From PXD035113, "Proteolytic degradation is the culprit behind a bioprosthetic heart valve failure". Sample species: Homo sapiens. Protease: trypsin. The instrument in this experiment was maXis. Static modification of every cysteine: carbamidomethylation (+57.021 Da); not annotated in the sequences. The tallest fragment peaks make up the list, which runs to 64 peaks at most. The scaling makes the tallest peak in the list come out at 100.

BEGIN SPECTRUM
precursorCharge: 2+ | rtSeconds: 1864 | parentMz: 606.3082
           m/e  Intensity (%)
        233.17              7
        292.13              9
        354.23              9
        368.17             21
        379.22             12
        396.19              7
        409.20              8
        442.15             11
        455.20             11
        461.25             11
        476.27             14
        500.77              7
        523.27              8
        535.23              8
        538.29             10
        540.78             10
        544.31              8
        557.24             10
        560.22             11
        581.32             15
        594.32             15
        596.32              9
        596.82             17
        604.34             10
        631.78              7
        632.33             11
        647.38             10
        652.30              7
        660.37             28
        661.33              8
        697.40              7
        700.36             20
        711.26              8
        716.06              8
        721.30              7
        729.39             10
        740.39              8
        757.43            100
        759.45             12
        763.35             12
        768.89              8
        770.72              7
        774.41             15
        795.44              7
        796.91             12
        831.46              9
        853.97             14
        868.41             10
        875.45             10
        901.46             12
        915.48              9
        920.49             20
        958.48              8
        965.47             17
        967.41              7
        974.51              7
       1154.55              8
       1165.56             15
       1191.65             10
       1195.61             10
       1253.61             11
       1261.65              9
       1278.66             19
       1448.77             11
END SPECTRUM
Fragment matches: y6 660.37, y7 757.43, y7^2+ 379.22, y8 920.49, b4 455.20
What it could be: {"SGFYPGSIEVR": 0.75}
Measured neutral mass: 1210.602 Da